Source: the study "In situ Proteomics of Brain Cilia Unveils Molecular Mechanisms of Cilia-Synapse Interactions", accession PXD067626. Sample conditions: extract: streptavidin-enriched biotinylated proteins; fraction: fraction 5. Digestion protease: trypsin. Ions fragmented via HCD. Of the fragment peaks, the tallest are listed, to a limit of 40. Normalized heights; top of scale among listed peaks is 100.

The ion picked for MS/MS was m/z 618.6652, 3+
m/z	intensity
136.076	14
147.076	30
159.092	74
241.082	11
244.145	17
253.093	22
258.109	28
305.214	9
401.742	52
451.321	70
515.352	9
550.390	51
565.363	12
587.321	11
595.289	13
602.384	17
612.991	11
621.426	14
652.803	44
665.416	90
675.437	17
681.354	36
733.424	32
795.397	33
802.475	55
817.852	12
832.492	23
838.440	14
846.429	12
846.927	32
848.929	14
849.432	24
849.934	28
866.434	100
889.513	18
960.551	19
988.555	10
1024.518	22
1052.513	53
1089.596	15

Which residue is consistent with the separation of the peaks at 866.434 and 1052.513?
It works out to 186.079, which fits tryptophan (W) (residue mass 186.079).

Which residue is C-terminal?
It is lysine (K).

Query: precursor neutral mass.
1852.974 Da, where the mass equals 3 times (m/z − 1.00728).

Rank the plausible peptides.
[+304.2071]-FNDNAWHDVK[+304.2071]
ID confidence: 99%
Other contenders: -

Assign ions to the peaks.
451.321 = y1 +K[+304.2071]; 550.390 = y2 +V; 665.416 = y3 +D; 802.475 = y4 +H; 401.742 = y4^2; 988.555 = y5 +W; 587.321 = y7^2 +NA; 681.354 = b3 +[+304.2071]-FND; 795.397 = b4 +N; 866.434 = b5 +A; 1052.513 = b6 +W; 595.289 = b7^2 +H; 652.803 = b8^2 +D; 838.440 = a5; 1024.518 = a6; 612.991 = precursor-17^3; 253.093 = int(HD); 159.092 = immonium W; 305.214 = cleaved tag